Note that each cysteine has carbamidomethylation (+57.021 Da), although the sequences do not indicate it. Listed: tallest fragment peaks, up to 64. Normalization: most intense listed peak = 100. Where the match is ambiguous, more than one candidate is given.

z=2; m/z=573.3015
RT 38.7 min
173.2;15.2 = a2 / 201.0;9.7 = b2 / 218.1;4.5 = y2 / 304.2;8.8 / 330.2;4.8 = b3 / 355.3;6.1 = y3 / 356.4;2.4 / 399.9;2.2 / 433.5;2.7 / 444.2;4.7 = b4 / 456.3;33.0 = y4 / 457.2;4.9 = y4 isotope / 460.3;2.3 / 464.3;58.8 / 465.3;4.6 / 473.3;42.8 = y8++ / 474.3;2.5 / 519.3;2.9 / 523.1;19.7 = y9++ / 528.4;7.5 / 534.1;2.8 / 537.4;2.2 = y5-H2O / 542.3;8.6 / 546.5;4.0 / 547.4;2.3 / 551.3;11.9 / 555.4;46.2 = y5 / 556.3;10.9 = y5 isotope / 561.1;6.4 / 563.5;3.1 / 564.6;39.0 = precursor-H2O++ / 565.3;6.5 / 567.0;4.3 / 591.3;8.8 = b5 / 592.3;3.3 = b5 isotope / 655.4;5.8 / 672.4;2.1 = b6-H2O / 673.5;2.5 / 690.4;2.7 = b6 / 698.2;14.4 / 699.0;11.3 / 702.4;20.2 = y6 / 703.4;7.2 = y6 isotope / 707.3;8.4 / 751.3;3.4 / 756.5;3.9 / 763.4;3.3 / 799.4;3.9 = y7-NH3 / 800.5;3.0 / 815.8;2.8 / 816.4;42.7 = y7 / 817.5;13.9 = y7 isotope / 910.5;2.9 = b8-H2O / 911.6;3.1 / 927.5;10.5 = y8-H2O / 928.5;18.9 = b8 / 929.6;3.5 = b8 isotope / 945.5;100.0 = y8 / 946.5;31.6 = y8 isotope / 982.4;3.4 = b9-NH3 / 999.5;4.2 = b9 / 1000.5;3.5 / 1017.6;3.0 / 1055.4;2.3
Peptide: TVENFVTHAK 0.99
Bond coverage: 9 of 9
Source protein: Putative peptidyl-prolyl cis-trans isomerase (SAV0954, Q99VD4)
Position in protein: 39-48
Species: Staphylococcus aureus
Residues the ladder does not order: none

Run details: In terms of species, the sample is from Staphylococcus aureus subsp. aureus str. Newman. Cleaved with trypsin. Fragmented by CID. Low-resolution MS/MS; allow 0.5 m/z on fragment masses.